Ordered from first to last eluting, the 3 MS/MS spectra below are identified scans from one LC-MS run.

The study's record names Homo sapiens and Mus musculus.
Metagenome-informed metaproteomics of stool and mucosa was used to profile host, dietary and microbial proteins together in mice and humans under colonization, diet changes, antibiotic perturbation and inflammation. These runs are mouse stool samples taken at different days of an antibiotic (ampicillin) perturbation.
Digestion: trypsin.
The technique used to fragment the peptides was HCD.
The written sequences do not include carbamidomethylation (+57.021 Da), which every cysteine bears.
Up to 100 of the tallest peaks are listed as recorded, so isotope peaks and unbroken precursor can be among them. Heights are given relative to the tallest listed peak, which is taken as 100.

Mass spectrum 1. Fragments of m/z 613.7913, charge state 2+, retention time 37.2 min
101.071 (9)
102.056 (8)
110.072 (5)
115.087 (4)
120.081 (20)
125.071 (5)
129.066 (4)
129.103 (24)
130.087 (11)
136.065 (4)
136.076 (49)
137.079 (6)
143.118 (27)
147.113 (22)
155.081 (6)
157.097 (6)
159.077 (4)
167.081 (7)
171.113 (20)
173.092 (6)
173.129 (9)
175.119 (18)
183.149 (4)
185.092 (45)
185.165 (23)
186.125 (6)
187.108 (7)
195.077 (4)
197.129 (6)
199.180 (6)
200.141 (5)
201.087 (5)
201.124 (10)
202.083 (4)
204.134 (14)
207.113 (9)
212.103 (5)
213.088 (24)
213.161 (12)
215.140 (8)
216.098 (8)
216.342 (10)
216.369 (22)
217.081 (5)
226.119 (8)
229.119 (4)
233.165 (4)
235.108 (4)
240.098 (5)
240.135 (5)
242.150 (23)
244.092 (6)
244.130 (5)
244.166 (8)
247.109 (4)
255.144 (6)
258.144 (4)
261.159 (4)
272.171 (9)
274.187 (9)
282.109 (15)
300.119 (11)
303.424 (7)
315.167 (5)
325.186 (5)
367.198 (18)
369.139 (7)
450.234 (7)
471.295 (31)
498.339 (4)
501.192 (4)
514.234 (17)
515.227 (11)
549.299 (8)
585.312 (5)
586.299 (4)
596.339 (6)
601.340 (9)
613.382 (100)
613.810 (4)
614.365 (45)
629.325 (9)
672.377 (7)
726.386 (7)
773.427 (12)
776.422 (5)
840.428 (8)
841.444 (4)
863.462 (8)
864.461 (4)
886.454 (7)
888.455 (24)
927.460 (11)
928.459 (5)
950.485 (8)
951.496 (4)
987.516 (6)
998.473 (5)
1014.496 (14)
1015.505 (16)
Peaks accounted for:
129.103  y1-H2O+
130.087  y1-NH3+
136.076  immonium Y
137.079  immonium Y isotope
147.113  y1+
185.092  a2+
186.125  y2-H2O+
187.108  y2-NH3+
195.077  b2-H2O+
204.134  y2+
213.088  b2+
282.109  b3-H2O+
300.119  b3+
315.167  SNI internal
367.198  y3+
369.139  b4-H2O+
450.234  y4-CH4SO+
501.192  b5+
514.234  y4+
726.386  y6+
840.428  y7+
863.462  y8-CH4SO+
864.461  y8-CH4SO+ isotope
927.460  y8+
928.459  y8+ isotope
1014.496  y9+
1015.505  y9+ isotope
Candidate sequences:
1. DPSSNIVM[Oxidation]YGK | 99%
Protein match: EP1 (Lypd8l, Q6YI28) | Residues whose order the peaks leave open: D1-P2, I6-V7

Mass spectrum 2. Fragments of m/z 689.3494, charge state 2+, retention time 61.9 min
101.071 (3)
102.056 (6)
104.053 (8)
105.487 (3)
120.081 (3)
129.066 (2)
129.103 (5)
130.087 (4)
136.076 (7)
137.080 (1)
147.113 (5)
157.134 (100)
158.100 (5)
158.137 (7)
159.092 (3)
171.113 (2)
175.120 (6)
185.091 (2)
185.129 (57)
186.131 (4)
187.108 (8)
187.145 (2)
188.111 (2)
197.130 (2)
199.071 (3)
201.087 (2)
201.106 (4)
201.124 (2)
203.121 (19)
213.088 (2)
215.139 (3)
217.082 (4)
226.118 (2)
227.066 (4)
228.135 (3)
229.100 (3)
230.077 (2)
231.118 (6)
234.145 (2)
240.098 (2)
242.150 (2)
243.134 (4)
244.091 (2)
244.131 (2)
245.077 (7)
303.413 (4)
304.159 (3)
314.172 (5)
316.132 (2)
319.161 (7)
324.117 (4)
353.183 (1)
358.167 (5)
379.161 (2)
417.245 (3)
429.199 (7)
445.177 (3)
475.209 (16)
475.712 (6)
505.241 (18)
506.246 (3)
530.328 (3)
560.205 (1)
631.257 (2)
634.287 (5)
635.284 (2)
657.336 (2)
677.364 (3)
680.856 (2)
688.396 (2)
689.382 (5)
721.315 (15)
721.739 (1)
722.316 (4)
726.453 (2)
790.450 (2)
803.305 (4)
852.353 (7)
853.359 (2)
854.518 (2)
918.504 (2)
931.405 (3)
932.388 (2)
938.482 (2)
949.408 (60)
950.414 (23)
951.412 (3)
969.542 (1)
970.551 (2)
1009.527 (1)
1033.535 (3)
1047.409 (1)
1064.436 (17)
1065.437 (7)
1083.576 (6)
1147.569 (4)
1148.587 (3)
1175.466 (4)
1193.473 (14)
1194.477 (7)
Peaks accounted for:
101.071  immonium Q
102.056  immonium E
104.053  immonium M
175.120  y1+
203.121  a2+
231.118  b2+
304.159  y2+
417.245  y3+
530.328  y4+
677.364  y5+
726.453  y6-CH4SO+
790.450  y6+
918.504  y7+
1033.535  y8+
1083.576  y9-CH4SO+
1147.569  y9+
Candidate sequences:
1. MVNDQLM[Oxidation]LLER | 90%
Protein match: Aminopeptidase NAALADL1 (Naaladl1, Q7M758) | Residues whose order the peaks leave open: M1-V2

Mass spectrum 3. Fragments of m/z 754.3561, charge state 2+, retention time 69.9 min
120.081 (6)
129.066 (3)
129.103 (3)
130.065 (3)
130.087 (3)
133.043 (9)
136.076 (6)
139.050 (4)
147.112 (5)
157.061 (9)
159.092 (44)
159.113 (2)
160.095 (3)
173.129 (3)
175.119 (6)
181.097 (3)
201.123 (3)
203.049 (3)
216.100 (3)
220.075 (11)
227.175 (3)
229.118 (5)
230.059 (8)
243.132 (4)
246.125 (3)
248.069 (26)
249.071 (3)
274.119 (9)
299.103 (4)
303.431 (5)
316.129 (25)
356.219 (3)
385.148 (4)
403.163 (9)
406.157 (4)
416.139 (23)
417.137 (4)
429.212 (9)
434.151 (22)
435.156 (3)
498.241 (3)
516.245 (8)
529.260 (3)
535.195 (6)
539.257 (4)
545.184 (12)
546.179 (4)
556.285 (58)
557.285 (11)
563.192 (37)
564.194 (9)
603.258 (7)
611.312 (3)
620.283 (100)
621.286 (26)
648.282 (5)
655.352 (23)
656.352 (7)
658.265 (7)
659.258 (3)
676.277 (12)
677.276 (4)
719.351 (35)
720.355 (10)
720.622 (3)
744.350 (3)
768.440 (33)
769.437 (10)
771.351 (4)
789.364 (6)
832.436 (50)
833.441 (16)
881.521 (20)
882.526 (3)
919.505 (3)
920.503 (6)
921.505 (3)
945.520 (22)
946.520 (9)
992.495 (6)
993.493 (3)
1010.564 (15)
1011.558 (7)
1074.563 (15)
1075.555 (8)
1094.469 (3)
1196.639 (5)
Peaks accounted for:
133.043  a1+
159.092  immonium W
160.095  immonium W isotope
175.119  y1+
220.075  a2+
227.175  IL internal
230.059  b2-H2O+
243.132  EI internal
246.125  SW-CO internal
248.069  b2+
249.071  b2+ isotope
274.119  SW internal
316.129  WE internal
356.219  EIL internal
385.148  SWE-H2O internal
403.163  SWE internal
406.157  a3+
416.139  b3-H2O+
429.212  WEI internal
434.151  b3+
435.156  b3+ isotope
516.245  SWEI internal
535.195  a4+
545.184  b4-H2O+
556.285  y5-CH4SO+
557.285  y5-CH4SO+ isotope
563.192  b4+
564.194  b4+ isotope
603.258  y5-NH3+
620.283  y5+
621.286  y5+ isotope
648.282  a5+
655.352  y6-CH4SO+
656.352  y6-CH4SO+ isotope
658.265  b5-H2O+
676.277  b5+
677.276  b5+ isotope
719.351  y6+
720.355  y6+ isotope
768.440  y7-CH4SO+
769.437  y7-CH4SO+ isotope
771.351  b6-H2O+
789.364  b6+
832.436  y7+
833.441  y7+ isotope
881.521  y8-CH4SO+
882.526  y8-CH4SO+ isotope
945.520  y8+
946.520  y8+ isotope
1010.564  y9-CH4SO+
1074.563  y9+
1196.639  y10-CH4SO+
Candidate sequences:
1. CSWEILVPSM[Oxidation]NR | 99%
Protein match: Scavenger receptor cysteine-rich domain-containing protein DMBT1 (Dmbt1, Q60997) | Residues whose order the peaks leave open: C1-S2, P8-N11